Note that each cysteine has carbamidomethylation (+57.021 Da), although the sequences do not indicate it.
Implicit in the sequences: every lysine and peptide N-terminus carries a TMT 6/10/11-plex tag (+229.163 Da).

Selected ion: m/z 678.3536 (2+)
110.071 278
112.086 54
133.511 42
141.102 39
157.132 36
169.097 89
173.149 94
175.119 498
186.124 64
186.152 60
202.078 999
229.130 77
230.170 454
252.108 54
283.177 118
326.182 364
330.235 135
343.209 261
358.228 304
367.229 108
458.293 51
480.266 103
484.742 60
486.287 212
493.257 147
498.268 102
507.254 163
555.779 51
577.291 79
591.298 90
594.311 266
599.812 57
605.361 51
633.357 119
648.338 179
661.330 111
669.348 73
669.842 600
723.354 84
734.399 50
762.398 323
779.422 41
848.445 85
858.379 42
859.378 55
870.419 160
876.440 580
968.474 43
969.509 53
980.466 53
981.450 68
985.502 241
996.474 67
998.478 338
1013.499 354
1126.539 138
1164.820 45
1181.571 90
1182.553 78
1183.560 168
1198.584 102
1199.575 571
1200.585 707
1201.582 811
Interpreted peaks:
  175.119 y1
  343.209 y3
  480.266 y4
  594.311 y5
  723.354 y6
  870.419 y7
  998.478 y8
  358.228 b1
  486.287 b2
  633.357 b3
  762.398 b4
  876.440 b5
  1013.499 b6
  507.254 b6^2
  555.779 b7^2
  591.298 b8^2
  229.130 y2-NH3
  326.182 y3-NH3
  980.466 y8-H2O
  981.450 y8-NH3
  996.474 b6-NH3
  330.235 a1
  458.293 a2
  605.361 a3
  734.399 a4
  848.445 a5
  985.502 a6
  669.348 p-H2O^2
  669.842 p-NH3^2
  141.102 internal PA-CO
  169.097 internal PA
  252.108 internal NH
  110.071 Imm-H
  112.086 Imm-R-NH3
  230.170 intact tag
Putative peptide: QQFENHPAR
Posterior probability: 99%
Modified residues: only the fixed ones
Error: -1.4 ppm
Share of listed intensity explained: 57%
Residues whose order the peaks leave open: none

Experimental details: The sample is from Chryseobacterium sp. P567. Sample details: strain: WX1; material: cells; time: 24 h; medium: doxycycline degradation medium. enzyme=trypsin. Setup: Orbitrap Exploris 480, HCD.